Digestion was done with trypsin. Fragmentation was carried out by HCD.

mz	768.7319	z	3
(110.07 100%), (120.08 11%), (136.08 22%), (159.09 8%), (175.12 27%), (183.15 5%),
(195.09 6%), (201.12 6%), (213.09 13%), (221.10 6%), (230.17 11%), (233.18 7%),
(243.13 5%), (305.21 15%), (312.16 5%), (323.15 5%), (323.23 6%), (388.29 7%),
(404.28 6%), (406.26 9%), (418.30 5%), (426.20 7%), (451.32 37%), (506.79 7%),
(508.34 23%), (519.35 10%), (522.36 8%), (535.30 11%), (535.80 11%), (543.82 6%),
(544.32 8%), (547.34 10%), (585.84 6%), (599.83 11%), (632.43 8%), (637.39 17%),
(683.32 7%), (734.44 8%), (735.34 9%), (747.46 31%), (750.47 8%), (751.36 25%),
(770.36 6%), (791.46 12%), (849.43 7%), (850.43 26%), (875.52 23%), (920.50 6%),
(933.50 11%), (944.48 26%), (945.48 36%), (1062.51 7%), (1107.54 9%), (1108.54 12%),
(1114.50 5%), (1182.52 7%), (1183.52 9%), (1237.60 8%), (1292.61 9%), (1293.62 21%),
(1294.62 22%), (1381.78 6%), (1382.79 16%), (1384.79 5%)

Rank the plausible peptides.
* [TMTpro]-TLLDQHGQYPIWMNQR | high, 99%

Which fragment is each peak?
Imm-H (110.07), Imm-Y (136.08), Imm-W (159.09), y1 (175.12), tag ion (305.21), int QHG (323.15), b1 (406.26), b6²⁺ (506.79), b2 (519.35), b7²⁺ (535.30), b7²⁺ isotope (535.80), b3 (632.43), b4 (747.46), b5 (875.52), y7 (944.48), y8 (1107.54), y10 (1292.61)

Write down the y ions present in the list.
y1, y7, y8 and y10.